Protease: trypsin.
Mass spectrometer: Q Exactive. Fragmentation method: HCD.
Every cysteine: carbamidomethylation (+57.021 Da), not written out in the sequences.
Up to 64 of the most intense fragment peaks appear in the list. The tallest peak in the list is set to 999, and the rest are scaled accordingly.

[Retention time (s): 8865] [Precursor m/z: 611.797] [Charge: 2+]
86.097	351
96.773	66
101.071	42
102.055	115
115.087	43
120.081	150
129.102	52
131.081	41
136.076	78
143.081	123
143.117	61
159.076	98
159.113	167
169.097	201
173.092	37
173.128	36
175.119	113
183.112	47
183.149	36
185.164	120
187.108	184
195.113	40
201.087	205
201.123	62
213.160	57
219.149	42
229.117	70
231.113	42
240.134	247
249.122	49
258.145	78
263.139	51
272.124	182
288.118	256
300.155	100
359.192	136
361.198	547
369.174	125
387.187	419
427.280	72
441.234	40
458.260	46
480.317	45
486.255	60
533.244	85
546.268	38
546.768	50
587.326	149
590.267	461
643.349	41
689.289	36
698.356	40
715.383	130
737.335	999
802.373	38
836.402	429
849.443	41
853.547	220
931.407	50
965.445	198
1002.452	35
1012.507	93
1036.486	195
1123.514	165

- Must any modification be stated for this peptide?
  Nope.

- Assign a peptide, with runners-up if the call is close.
  #1 VSAEVFGGDWR (confident, 99%)

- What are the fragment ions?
  y1	175.119
y2	361.198
y4	533.244
y5	590.267
y6	737.335
y6++	369.174
y7	836.402
y8	965.445
y9	1036.486
y10	1123.514
b2	187.108
b3	258.145
b4	387.187
b5	486.255
b2-H2O	169.097
b3-H2O	240.134
a2	159.113
a4	359.192
a5	458.260
internal SA-CO	131.081
internal SA	159.076
internal AE-CO	173.092
internal AE	201.087
internal EV-CO	201.123
internal EV	229.117
internal SAE	288.118
internal AEV	300.155
imm E	102.055
imm F	120.081

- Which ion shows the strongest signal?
  Peak at m/z 737.335, assigned y6: the last 6 residues (FGGDWR), charge 1+.